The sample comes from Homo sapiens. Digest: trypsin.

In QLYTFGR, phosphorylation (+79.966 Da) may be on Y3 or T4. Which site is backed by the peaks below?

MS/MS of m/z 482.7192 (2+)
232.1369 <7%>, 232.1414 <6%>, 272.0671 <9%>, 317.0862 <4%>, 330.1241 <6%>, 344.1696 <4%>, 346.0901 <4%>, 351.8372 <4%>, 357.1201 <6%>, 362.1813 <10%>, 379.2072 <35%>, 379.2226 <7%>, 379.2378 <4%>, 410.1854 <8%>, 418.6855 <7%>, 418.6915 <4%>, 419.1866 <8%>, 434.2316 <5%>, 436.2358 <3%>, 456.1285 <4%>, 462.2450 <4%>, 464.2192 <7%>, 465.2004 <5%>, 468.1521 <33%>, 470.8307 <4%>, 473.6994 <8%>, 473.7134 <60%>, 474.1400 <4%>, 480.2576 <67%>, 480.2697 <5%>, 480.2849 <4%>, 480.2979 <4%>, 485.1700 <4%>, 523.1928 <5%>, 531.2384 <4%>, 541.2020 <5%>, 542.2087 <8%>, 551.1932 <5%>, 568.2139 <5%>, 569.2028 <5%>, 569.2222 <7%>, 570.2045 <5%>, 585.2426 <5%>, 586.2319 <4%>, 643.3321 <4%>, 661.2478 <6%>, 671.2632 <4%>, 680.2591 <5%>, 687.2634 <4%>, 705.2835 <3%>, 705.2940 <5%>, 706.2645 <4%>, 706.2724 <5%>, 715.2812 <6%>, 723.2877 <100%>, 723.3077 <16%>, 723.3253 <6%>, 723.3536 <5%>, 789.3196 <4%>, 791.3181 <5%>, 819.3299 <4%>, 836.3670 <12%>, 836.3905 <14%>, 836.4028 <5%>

Take y(4) at 480.2576 and b(3) at 485.1700: this evidence fits Y3 and not T4. So it is Y3: QLY(+79.97)TFGR.

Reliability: 99%
Ion assignments:
232.1414 → y(2)
357.1201 → int LY(+79.97)
362.1813 → y(3)-NH3
379.2072 → y(3)
418.6915 → y(6)²⁺
462.2450 → y(4)-H2O
468.1521 → b(3)-NH3
473.7134 → precursor-H2O²⁺
480.2576 → y(4)
485.1700 → b(3)
568.2139 → b(4)-H2O
569.2028 → b(4)-NH3
586.2319 → b(4)
705.2835 → y(5)-H2O
706.2645 → y(5)-NH3
715.2812 → b(5)-H2O
723.2877 → y(5)
819.3299 → y(6)-NH3
836.3670 → y(6)